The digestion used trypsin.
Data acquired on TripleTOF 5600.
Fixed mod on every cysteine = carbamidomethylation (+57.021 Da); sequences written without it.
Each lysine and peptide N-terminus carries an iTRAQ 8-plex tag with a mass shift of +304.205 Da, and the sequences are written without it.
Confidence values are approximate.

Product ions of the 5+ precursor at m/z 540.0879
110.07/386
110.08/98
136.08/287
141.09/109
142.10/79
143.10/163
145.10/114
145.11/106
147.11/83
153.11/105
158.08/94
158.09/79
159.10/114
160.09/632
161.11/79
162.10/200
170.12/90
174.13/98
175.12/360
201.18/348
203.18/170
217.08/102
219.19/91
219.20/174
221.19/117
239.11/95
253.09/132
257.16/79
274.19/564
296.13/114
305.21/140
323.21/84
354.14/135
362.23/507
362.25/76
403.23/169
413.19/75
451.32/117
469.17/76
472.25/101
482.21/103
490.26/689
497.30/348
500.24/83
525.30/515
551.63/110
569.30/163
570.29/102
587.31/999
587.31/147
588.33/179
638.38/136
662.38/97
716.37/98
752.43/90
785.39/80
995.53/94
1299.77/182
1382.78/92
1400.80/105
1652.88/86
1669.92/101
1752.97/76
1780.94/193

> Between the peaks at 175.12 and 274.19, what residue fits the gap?
The two peaks differ by 99.07; this matches valine (V), residue mass 99.07.

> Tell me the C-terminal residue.
Arginine (R)

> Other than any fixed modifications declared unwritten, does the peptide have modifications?
Modifications to report: none.

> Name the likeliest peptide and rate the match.
GYLNKDTHDQLSEPSEVR (prob. 99%)

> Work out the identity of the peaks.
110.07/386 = immonium H
110.08/98 = none
136.08/287 = immonium Y
141.09/109 = none
142.10/79 = none
143.10/163 = none
145.10/114 = none
145.11/106 = none
147.11/83 = none
153.11/105 = none
158.08/94 = none
158.09/79 = y1-NH3
159.10/114 = none
160.09/632 = none
161.11/79 = none
162.10/200 = none
170.12/90 = none
174.13/98 = none
175.12/360 = y1
201.18/348 = none
203.18/170 = none
217.08/102 = internal DT
219.19/91 = none
219.20/174 = none
221.19/117 = none
239.11/95 = internal TH
253.09/132 = internal HD
257.16/79 = y2-NH3
274.19/564 = y2
296.13/114 = none
305.21/140 = none
323.21/84 = none
354.14/135 = internal DTH
362.23/507 = b1
362.25/76 = none
403.23/169 = y3
413.19/75 = none
451.32/117 = none
469.17/76 = internal DTHD
472.25/101 = y4-H2O
482.21/103 = none
490.26/689 = y4
497.30/348 = a2
500.24/83 = none
525.30/515 = b2
551.63/110 = b9^3
569.30/163 = y5-H2O
570.29/102 = y5-NH3
587.31/999 = none
587.31/147 = y5
588.33/179 = none
638.38/136 = b3
662.38/97 = none
716.37/98 = none
752.43/90 = b4
785.39/80 = y7-H2O
995.53/94 = none
1299.77/182 = b6
1382.78/92 = b7-H2O
1400.80/105 = b7
1652.88/86 = b9
1669.92/101 = none
1752.97/76 = none
1780.94/193 = b10

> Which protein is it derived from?
Plectin (Plec, Q9QXS1), residues 3971 to 3988.